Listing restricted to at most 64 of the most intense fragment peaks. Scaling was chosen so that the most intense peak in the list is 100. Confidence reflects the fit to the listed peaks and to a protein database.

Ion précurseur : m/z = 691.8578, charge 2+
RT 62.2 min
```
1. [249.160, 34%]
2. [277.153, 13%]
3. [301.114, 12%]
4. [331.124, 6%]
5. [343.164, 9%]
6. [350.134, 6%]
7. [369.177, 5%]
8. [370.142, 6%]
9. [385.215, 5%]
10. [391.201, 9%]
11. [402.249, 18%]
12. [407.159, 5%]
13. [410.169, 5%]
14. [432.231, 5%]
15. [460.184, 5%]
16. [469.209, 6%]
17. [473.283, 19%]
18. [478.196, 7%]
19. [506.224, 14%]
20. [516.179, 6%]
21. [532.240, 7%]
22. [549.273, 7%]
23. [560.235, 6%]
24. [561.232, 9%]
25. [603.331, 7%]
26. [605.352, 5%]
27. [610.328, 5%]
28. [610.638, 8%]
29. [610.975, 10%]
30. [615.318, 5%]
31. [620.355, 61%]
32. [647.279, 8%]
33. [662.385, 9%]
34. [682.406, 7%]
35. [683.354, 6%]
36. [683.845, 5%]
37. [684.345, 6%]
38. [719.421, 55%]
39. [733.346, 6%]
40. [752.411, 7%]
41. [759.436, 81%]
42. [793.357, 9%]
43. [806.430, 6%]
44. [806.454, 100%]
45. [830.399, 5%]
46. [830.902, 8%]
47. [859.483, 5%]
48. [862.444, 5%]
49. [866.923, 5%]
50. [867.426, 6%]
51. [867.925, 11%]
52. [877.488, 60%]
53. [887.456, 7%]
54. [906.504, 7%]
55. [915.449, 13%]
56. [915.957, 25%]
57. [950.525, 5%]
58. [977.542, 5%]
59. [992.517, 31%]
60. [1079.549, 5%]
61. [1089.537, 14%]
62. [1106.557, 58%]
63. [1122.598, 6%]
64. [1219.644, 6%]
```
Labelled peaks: 402.249: y3 +NLR | 473.283: y4 +A | 620.355: y5 +F | 719.421: y6 +V | 806.454: y7 +S | 877.488: y8 +A | 992.517: y9 +D | 1106.557: y10 +N | 1219.644: y11 +L | 610.328: y11²⁺ | 277.153: b2 +YL | 391.201: b3 +N | 506.224: b4 +D | 385.215: y3-NH3 | 603.331: y5-NH3 | 859.483: y8-H2O | 1089.537: y10-NH3 | 560.235: b5-NH3 | 647.279: b6-NH3 | 249.160: a2 | 683.354: precursor-NH3²⁺ | 301.114: int NDA | 343.164: int LND
Call: YLNDASVFANLR
Est. probability: 99%
Formula: C62H95N17O19 | Monoisotopic mass: 1381.6990 Da | Share of listed intensity explained: 60% | Backbone bonds with an ion: 9 of 11 | Measured neutral mass: 1381.701 Da | Order not fixed by the main ion series: N10-R12

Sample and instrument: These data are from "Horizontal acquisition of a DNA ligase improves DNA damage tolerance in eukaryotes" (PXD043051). This sample is of Adineta vaga origin. Enzyme used for proteolysis: trypsin. Instrument for these spectra: timsTOF Pro.